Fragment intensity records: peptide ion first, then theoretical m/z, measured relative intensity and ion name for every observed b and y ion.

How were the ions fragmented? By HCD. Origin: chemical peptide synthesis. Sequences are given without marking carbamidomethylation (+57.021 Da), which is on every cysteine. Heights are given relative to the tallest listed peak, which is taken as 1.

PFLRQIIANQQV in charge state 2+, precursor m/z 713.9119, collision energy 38
- 118.086,0.10 <y1>
- 245.128,0.27 <b2>
- 246.145,0.23 <y2>
- 358.213,0.07 <b3>
- 374.203,0.05 <y3>
- 378.232,0.66 <b6^2>
- 434.774,0.24 <b7^2>
- 470.292,0.14 <b8^2>
- 488.246,0.01 <y4>
- 514.314,0.42 <b4>
- 527.314,0.15 <b9^2>
- 559.283,0.01 <y5>
- 591.343,0.13 <b10^2>
- 591.851,0.06 <y10^2>
- 642.372,0.52 <b5>
- 755.456,1.00 <b6>
- 868.540,0.90 <b7>
- 939.577,0.70 <b8>
- 1053.620,0.81 <b9>
- 1069.611,0.04 <y9>
- 1181.679,0.26 <b10>
- 1182.695,0.19 <y10>
- 1309.738,0.01 <b11>
- 1329.764,0.03 <y11>

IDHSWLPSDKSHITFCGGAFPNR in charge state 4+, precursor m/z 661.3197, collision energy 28
- 175.119,0.08 <y1>
- 193.611,0.07 <y3^2>
- 229.118,0.02 <b2>
- 267.145,0.08 <y4^2>
- 289.162,0.02 <y2>
- 366.177,0.08 <b3>
- 386.215,0.57 <y3>
- 425.216,0.03 <b7^2>
- 439.701,0.07 <y8^2>
- 453.209,0.05 <b4>
- 506.256,0.02 <b13^3>
- 513.235,0.03 <y9^2>
- 533.283,0.27 <y4>
- 539.939,0.06 <b14^3>
- 588.962,0.03 <b15^3>
- 604.320,0.12 <y5>
- 630.969,0.07 <y17^3>
- 633.809,0.02 <b11^2>
- 639.289,0.15 <b5>
- 642.305,0.02 <b16^3>
- 661.342,1.00 <y6>
- 680.320,0.05 <b18^3>
- 702.339,0.06 <b12^2>
- 718.363,0.44 <y7>
- 752.373,0.25 <b6>
- 758.881,0.06 <b13^2>
- 796.394,0.03 <y14^2>
- 805.387,0.02 <y21^3>
- 809.405,0.06 <b14^2>
- 849.425,0.03 <b7>
- 878.394,0.16 <y8>
- 882.939,0.06 <b15^2>
- 897.423,0.04 <y16^2>
- 945.949,0.10 <y17^2>
- 1019.976,0.04 <b18^2>
- 1025.462,0.07 <y9>
- 1051.484,0.02 <b9>
- 1055.494,0.07 <b19^2>
- 1126.510,0.03 <y10>

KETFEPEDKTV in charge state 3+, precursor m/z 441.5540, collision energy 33
- 118.086,0.18 <y1>
- 219.134,0.10 <y2>
- 258.145,0.50 <b2>
- 318.155,0.01 <b5^2>
- 344.679,1.00 <y6^2>
- 347.229,0.14 <y3>
- 359.193,0.34 <b3>
- 462.256,0.24 <y4>
- 506.261,0.63 <b4>
- 591.298,0.17 <y5>
- 635.304,0.22 <b5>
- 688.351,0.33 <y6>

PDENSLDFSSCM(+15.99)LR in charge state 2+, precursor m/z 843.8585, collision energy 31
- 175.119,0.21 <y1>
- 213.087,0.70 <b2>
- 288.203,0.06 <y2>
- 342.130,0.61 <b3>
- 435.238,0.07 <y3>
- 456.173,0.36 <b4>
- 543.205,0.28 <b5>
- 595.269,0.12 <y4>
- 656.289,0.06 <b6>
- 682.301,0.32 <y5>
- 769.333,0.64 <y6>
- 771.316,0.25 <b7>
- 916.402,0.74 <y7>
- 918.384,0.05 <b8>
- 1031.428,1.00 <y8>
- 1144.513,0.38 <y9>
- 1231.545,0.31 <y10>
- 1345.588,0.19 <y11>
- 1474.630,0.07 <y12>
- 1589.657,0.03 <y13>

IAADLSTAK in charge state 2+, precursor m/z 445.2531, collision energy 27
- 147.113,0.16 <y1>
- 185.128,0.45 <b2>
- 218.150,0.04 <y2>
- 256.166,0.03 <b3>
- 319.198,0.04 <y3>
- 371.193,0.05 <b4>
- 406.230,0.05 <y4>
- 519.314,0.13 <y5>
- 634.341,0.17 <y6>
- 705.378,1.00 <y7>
- 776.415,0.76 <y8>

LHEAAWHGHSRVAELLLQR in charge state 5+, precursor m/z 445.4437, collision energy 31
- 175.119,0.28 <y1>
- 208.634,0.08 <y3^2>
- 226.119,0.04 <b4^2>
- 251.150,0.35 <b2>
- 265.176,0.02 <y4^2>
- 303.178,0.58 <y2>
- 380.193,0.09 <b3>
- 416.262,1.00 <y3>
- 428.211,0.04 <b11^3>
- 451.230,0.03 <b4>
- 451.717,0.03 <b8^2>
- 484.913,0.05 <b13^3>
- 522.267,0.09 <b5>
- 527.927,0.59 <b14^3>
- 529.346,0.13 <y4>
- 565.622,0.24 <b15^3>
- 708.346,0.05 <b6>
- 726.866,0.04 <b13^2>
- 791.387,0.45 <b14^2>
- 847.929,0.10 <b15^2>

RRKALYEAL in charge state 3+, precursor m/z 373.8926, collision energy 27
- 132.102,0.25 <y1>
- 203.139,0.06 <y2>
- 256.674,0.01 <b4^2>
- 313.216,0.01 <b5^2>
- 394.748,0.07 <b6^2>
- 459.269,0.80 <b7^2>
- 494.788,1.00 <b8^2>
- 625.426,0.01 <b5>
- 917.532,0.01 <b7>

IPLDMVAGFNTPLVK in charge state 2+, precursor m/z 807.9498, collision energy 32
- 147.113,0.12 <y1>
- 211.144,0.54 <b2>
- 246.181,0.14 <y2>
- 324.228,0.08 <b3>
- 359.265,0.02 <y3>
- 439.255,0.27 <b4>
- 456.318,0.61 <y4>
- 557.366,0.09 <y5>
- 570.296,0.16 <b5>
- 669.364,0.13 <b6>
- 671.409,0.13 <y6>
- 740.401,0.06 <b7>
- 751.408,0.32 <y14^2>
- 797.423,0.02 <b8>
- 818.477,0.10 <y7>
- 875.499,0.61 <y8>
- 944.491,0.04 <b9>
- 946.536,1.00 <y9>
- 1045.604,0.39 <y10>
- 1058.534,0.04 <b10>
- 1159.582,0.07 <b11>
- 1176.645,0.23 <y11>
- 1256.634,0.03 <b12>
- 1291.672,0.40 <y12>
- 1369.718,0.02 <b13>
- 1404.755,0.25 <y13>
- 1468.787,0.01 <b14>
- 1501.808,0.06 <y14>